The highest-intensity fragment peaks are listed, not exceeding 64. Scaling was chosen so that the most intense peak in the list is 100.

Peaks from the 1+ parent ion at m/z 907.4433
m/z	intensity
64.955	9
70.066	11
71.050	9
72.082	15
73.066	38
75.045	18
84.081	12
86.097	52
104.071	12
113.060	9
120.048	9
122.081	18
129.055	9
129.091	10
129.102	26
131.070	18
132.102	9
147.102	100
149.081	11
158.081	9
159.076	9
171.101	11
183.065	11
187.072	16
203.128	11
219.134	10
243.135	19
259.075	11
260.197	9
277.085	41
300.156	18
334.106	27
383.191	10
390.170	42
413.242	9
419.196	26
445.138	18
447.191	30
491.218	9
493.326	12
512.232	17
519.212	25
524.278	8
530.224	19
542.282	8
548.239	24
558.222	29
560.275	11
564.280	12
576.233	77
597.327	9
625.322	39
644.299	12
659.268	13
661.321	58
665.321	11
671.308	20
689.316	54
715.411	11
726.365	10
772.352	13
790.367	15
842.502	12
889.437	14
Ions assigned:
m/z 72.082: Imm-V
m/z 86.097: Imm-L/I
m/z 219.134: y2+
m/z 243.135: b2+
m/z 300.156: internal EGI
m/z 334.106: internal M(+15.99)EG
m/z 390.170: b3+
m/z 447.191: internal M(+15.99)EGI
m/z 491.218: a4+
m/z 512.232: b5-CH4SO+
m/z 519.212: b4+
m/z 548.239: a5+
m/z 558.222: b5-H2O+
m/z 576.233: b5+
m/z 625.322: b6-CH4SO+
m/z 661.321: a6+
m/z 665.321: y6+
m/z 671.308: b6-H2O+
m/z 689.316: b6+
m/z 726.365: b7-CH4SO+
m/z 772.352: b7-H2O+
m/z 790.367: b7+
m/z 889.437: precursor-H2O+
Best hit: LEM(+15.99)EGITV 0.99
Monoisotopic mass: 906.4368 Da | Bonds covered: 6 of 7 | Protein's organism: Homo sapiens | Observed mass: 906.436 Da | Stretches of unproven order: L1-E2

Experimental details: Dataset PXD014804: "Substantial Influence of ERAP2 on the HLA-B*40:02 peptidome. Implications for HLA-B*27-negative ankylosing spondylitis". The sample is from Homo sapiens. Conditions of this sample: strain: HMy2.C1R transfected with HLA-B*40:02; material: B lymphoblastoid cells; extract: HLA class I-bound peptides (W6/32 immunoaffinity, acid elution). Digestion protocol: none (no protease). Instrument: Q Exactive; fragmentation: HCD.